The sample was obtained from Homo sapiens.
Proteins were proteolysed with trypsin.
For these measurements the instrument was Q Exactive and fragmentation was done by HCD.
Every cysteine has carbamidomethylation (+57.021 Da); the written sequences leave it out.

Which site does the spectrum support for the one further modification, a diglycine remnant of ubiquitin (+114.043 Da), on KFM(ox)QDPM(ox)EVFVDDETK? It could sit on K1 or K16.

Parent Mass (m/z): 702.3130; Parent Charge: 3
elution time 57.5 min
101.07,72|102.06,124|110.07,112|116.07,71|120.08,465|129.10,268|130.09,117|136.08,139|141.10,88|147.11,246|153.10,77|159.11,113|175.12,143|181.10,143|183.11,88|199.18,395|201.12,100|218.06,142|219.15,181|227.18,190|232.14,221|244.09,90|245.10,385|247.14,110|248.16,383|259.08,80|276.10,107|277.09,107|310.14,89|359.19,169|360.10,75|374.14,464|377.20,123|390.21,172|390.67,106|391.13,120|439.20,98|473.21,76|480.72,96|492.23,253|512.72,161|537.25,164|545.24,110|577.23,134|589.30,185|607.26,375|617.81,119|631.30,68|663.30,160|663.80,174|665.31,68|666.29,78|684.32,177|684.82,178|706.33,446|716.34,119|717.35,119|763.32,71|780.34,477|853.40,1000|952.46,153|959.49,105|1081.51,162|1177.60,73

The residue carrying it is K1: K(gg)FM(ox)QDPM(ox)EVFVDDETK. y6 at 706.33, b5 at 780.34 and y7 at 853.40 will fit K1 but will not fit K16.

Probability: 99%
Fragment matches:
147.11 y1
248.16 y2
377.20 y3
492.23 y4
607.26 y5
706.33 y6
853.40 y7
952.46 y8
1081.51 y9
663.30 y11++
390.21 b2
537.25 b3
665.31 b4
780.34 b5
390.67 b5++
439.20 b6++
512.72 b7++
577.23 b8++
129.10 y1-H2O
130.09 y1-NH3
116.07 y2-NH3++
359.19 y3-H2O
631.30 y11-CH4SO++
716.34 b5-CH4SO
219.15 int. VF-CO
244.09 int. QD
245.10 int. PM(ox)
247.14 int. VF
259.08 int. M(ox)E-H2O
276.10 int. M(ox)Q
277.09 int. M(ox)E
360.10 int. DDE
374.14 int. PM(ox)E
391.13 int. M(ox)QD
473.21 int. PM(ox)EV
101.07 imm(Q)
102.06 imm(E)
120.08 imm(F)
663.80 y11++ M+1